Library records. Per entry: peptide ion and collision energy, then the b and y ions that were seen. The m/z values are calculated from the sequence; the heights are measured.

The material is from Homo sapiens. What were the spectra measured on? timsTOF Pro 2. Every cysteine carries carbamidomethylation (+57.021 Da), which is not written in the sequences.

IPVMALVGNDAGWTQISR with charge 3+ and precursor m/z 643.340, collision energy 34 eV
262.151 636 y2
310.213 283 b3
375.235 353 y3
441.253 348 b4
503.294 462 y4
512.290 154 b5
604.341 999 y5
625.374 591 b6
724.443 343 b7
781.464 199 b8
790.421 244 y6
847.442 606 y7
918.479 313 y8
1010.534 224 b10
1033.506 224 y9
1081.571 55 b11
1138.593 45 b12

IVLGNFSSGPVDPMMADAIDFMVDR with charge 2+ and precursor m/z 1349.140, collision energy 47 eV
497.308 215 b5
644.377 999 b6
731.409 687 b7
782.350 226 y6
818.441 236 b8
875.462 709 b9
895.434 569 y7
966.471 376 y8
972.515 365 b10
1071.583 741 b11
1186.610 580 b12
1511.669 387 y13

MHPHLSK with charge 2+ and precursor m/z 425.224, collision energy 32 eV
347.229 382 y3
366.159 779 b3
484.288 999 y4
503.218 625 b4
581.341 422 y5
703.334 528 b6

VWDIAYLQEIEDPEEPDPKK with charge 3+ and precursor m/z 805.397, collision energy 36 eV
286.155 552 b2
372.261 343 y3
401.182 383 b3
470.243 999 y8++
527.756 575 y9++
584.340 593 y5
585.303 366 b5
748.366 308 b6
777.370 621 y13++
833.912 441 y14++
842.425 197 y7
915.444 424 y15++
939.478 296 y8
950.962 529 y16++
1007.504 401 y17++
1054.505 354 y9
1065.018 895 y18++
1158.057 290 y19++
1183.548 192 y10
1296.632 128 y11
1425.674 226 y12
1666.817 331 y14

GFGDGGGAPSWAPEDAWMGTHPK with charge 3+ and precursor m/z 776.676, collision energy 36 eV
244.166 400 y2
377.146 844 b4
381.224 372 y3
428.710 636 y7++
434.167 881 b5
539.294 518 y5
548.210 472 b7
619.247 454 b8
634.790 999 y11++
670.309 808 y12++
670.334 826 y6
803.332 608 b10
855.391 581 y15++
856.413 718 y7
919.420 654 y17++
927.451 445 y8
976.441 445 y19++
989.411 418 b11
1042.478 790 y9
1060.448 518 b12
1062.466 454 y21++
1171.520 445 y10
1268.573 627 y11
1339.610 545 y12
1525.689 790 y13

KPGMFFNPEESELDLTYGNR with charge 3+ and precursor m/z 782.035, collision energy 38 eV
289.162 355 y2
346.183 312 y3
411.702 393 b7++
414.217 239 b4
509.247 378 y4
524.750 343 b9++
561.285 486 b5
589.271 440 b10++
610.294 740 y5
632.787 305 b11++
697.308 131 b12++
708.354 340 b6
723.378 648 y6
753.850 328 b13++
761.855 197 y13++
822.397 999 b7
838.405 633 y7
892.410 285 y15++
951.489 174 y8
1031.465 85 y17++
1048.492 698 b9
1080.532 116 y9
1167.564 170 y10
1177.535 270 b10
1264.567 212 b11
1296.607 181 y11
1393.609 255 b12

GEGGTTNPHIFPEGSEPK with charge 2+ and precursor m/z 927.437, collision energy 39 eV
244.166 999 y2
503.210 683 b6
517.262 355 y5
617.253 657 b7
743.357 289 y7
851.364 500 b9
890.425 473 y8
964.448 486 b10
1111.517 276 b11
1237.621 421 y11
1337.612 486 b13
1351.664 289 y12

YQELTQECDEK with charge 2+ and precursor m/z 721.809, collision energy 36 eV
276.155 838 y2
292.129 689 b2
421.172 402 b3
551.213 999 y4
635.304 861 b5
680.256 597 y5
808.314 126 y6
909.362 712 y7
1022.446 517 y8
1151.489 539 y9

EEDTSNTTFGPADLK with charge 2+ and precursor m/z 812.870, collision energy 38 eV
375.224 999 y3
475.167 864 b4
543.314 972 y5
600.335 742 y6
747.404 999 y7
777.290 149 b7
848.451 797 y8
878.337 756 b8
949.499 783 y9
1063.542 513 y10
1150.574 580 y11

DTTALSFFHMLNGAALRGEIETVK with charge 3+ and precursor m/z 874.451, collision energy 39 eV
246.181 851 y2
295.181 493 y5++
389.167 530 b4
502.251 851 b5
735.917 728 y14++
775.420 259 y7
869.967 999 y16++
943.501 728 y17++
1060.552 987 y19++
1117.094 826 y20++
1152.612 789 y21++
1188.586 148 b22++
1203.136 703 y22++

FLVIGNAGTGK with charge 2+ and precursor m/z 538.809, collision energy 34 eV
261.160 214 b2
305.182 999 y3
362.203 678 y4
433.241 874 y5
604.305 803 y7
717.389 696 y8
816.457 401 y9

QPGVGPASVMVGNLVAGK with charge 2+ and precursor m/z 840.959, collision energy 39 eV
226.119 349 b2
275.171 637 y3
283.140 246 b3
374.240 363 y4
382.208 178 b4
658.388 999 y7
757.457 137 y8
888.497 581 y9
924.461 431 b10
987.566 486 y10
1074.598 356 y11
1080.551 554 b12
1194.594 431 b13
1242.688 226 y13
1299.709 144 y14